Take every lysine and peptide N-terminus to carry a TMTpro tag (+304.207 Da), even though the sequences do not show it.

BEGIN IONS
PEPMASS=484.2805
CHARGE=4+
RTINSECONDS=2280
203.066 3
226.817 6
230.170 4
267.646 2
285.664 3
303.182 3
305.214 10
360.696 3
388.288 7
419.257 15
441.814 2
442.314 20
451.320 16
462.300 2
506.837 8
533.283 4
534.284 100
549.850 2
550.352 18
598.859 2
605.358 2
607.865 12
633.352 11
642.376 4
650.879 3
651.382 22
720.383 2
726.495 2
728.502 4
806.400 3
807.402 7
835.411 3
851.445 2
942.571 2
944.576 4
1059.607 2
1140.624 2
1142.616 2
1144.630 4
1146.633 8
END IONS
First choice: NDVSDSEKK
Assignment confidence: 0.99
Next best: none close
PTMs: only the fixed ones; Theoretical neutral mass: 1933.0938 Da; Bonds covered: 8 of 8; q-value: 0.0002; Measured neutral mass: 1933.093 Da
Peak identities:
b(2)	534.284
y(6)++	651.382
y(2)++	442.314
y(4)++	550.352
y(1)	451.320
b(1)	419.257
y(5)++	607.865
b(3)	633.352
tag ion	305.214
y(3)++	506.837
y(6)-H2O++	642.376
b(5)	835.411
SD internal	203.066
a(3)	605.358
b(4)	720.383
y(5)-H2O++	598.859

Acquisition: Proteolytic enzyme: trypsin. Measurements were performed with Orbitrap Fusion Lumos as the instrument.